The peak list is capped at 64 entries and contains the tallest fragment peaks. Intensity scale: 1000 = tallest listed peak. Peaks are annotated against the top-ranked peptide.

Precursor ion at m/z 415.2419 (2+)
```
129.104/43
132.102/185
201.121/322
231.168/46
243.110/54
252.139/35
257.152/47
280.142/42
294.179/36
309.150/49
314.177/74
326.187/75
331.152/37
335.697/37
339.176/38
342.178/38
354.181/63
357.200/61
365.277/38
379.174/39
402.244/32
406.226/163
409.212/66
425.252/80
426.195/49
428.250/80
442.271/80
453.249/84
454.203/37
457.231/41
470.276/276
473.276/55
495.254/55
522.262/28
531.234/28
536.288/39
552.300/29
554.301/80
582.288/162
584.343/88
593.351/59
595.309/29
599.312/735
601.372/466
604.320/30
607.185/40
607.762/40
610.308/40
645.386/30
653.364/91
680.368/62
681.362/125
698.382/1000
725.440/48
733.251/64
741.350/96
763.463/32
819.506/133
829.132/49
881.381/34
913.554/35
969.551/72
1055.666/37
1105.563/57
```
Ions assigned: y(1) at 132.102, a(2) at 201.121, y(2) at 231.168, int(AGN) at 243.110, int(AGNV) at 342.178, b(3) at 357.200, y(4) at 402.244, prec-18^2+ at 406.226, b(4) at 428.250, y(5) at 473.276, b(6)-17 at 582.288, y(6)-17 at 584.343, b(6) at 599.312, y(6) at 601.372, b(7)-18 at 680.368, b(7)-17 at 681.362, b(7) at 698.382
Potential peptides:
#1 DLKAGNVL, probability 65%
#2 RAEIEVL, probability 20%
#3 NNKLEVL, probability 15%
Neutral mass: 828.469 Da

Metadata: Taxonomy: Homo sapiens. The sample: run type: fraction series; strain: IHW09023; material: HLA-homozygous B lymphoblastoid cells; medium: RPMI with 15% fetal bovine serum and sodium pyruvate; extract: HLA-DQ-bound peptides (SPVL3 antibody affinity eluate); fraction: RP-HPLC fraction 18. Was there a digestion step? No, the peptides were measured without protease treatment. The spectra were recorded on TripleTOF 5600.